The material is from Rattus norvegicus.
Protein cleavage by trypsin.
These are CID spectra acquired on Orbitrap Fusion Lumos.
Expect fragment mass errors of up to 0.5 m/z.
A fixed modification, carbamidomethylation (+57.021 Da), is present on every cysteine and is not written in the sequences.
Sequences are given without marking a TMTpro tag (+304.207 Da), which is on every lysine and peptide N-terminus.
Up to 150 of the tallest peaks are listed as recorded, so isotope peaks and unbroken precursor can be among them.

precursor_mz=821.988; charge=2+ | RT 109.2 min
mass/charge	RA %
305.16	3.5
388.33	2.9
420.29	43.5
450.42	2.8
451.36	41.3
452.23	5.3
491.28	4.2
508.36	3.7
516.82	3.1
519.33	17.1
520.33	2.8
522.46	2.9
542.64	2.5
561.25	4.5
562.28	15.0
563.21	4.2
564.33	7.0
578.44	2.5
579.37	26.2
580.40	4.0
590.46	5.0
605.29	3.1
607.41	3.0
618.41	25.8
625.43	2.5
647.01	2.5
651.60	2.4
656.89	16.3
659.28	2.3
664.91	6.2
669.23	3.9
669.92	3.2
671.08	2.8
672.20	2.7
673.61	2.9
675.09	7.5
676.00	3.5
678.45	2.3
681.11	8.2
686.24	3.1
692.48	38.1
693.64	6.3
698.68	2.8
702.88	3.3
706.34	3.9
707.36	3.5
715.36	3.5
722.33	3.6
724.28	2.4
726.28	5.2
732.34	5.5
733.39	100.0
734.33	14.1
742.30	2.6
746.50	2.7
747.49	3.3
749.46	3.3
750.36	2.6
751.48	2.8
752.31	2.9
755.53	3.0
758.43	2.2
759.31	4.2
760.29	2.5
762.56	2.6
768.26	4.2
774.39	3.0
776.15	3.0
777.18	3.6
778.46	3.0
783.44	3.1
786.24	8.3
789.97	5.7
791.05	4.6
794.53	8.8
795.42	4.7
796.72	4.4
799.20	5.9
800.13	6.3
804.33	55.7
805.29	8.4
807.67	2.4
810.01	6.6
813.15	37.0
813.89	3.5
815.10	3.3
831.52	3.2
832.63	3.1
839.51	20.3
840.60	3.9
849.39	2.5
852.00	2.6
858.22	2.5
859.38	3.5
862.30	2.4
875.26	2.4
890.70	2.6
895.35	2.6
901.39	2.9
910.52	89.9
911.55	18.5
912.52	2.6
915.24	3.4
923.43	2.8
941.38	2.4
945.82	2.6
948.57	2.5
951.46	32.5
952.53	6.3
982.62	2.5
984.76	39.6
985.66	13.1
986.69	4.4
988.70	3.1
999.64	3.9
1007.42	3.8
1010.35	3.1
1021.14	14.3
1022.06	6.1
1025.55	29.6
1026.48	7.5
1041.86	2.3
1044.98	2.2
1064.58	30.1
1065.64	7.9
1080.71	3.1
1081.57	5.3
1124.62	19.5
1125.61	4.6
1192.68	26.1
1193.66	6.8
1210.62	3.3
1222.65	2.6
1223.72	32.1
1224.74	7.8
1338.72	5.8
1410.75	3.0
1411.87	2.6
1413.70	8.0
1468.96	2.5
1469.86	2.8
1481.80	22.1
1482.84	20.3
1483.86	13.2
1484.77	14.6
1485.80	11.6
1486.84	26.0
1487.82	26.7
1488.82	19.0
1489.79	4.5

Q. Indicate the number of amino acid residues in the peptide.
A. Length: 9 residues.

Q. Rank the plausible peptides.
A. DVVDAFLQK [99%]

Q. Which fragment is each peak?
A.
| m/z | ion |
|---|---|
| 420.29 | b1 or y4 2+ |
| 451.36 | y1 |
| 452.23 | y1 M+1 |
| 491.28 | a2 |
| 519.33 | b2 |
| 520.33 | b2 M+1 |
| 562.28 | y2-NH3 |
| 563.21 | y2-NH3 M+1 |
| 579.37 | y2 |
| 580.40 | y2 M+1 |
| 590.46 | a3 |
| 618.41 | b3 |
| 692.48 | y3 |
| 693.64 | y3 M+1 |
| 715.36 | b4-H2O |
| 733.39 | b4 |
| 734.33 | b4 M+1 |
| 804.33 | b5 |
| 805.29 | b5 M+1 |
| 813.15 | precursor-H2O 2+ |
| 839.51 | y4 |
| 840.60 | y4 M+1 |
| 910.52 | y5 |
| 911.55 | y5 M+1 |
| 951.46 | b6 |
| 952.53 | b6 M+1 |
| 1025.55 | y6 |
| 1026.48 | y6 M+1 |
| 1064.58 | b7 |
| 1065.64 | b7 M+1 |
| 1124.62 | y7 |
| 1125.61 | y7 M+1 |
| 1192.68 | b8 |
| 1193.66 | b8 M+1 |
| 1223.72 | y8 |
| 1224.74 | y8 M+1 |

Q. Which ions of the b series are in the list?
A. b2, b3, b4, b5, b6, b7 and b8.